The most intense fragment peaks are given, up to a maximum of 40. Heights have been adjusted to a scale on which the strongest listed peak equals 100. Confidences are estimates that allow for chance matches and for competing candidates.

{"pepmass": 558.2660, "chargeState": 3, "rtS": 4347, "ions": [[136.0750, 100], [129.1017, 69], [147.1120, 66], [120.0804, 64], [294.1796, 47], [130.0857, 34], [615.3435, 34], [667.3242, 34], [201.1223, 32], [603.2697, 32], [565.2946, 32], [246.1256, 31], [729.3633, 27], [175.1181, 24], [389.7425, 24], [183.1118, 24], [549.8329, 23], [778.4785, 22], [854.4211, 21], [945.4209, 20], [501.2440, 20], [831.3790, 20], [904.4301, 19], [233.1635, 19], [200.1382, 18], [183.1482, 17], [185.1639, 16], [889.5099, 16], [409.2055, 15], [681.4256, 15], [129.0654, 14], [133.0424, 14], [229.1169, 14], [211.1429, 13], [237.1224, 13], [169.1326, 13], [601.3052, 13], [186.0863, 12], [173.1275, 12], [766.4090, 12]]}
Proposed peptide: SERTELDNYGVDFK - confident
Modifications: none; Chemical formula: C72H109N19O27; Bond coverage: 7 of 13; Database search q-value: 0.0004; From protein: Si:dkey-17e16.9 (LOC115573718, A0A671WV23); Stretches of unproven order: S1-E5, L6-D7, G10-V11
What each peak is: imm. Y (136.0750), y1-H2O (129.1017), y1 (147.1120), imm. F (120.0804), y2 (294.1796), y1-NH3 (130.0857), int LD-CO (201.1223), b5 (603.2697), y5 (565.2946), y4-NH3^2 (246.1256), b8 (945.4209), b7 (831.3790), y3 (409.2055), int LD (229.1169)

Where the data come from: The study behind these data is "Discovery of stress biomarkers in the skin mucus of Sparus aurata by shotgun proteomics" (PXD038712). The sample was taken from Sparus aurata. Sample conditions: material: skin mucus; treatment: hypoxia. Cleavage enzyme: trypsin. Tandem mass spectra were obtained on Q Exactive.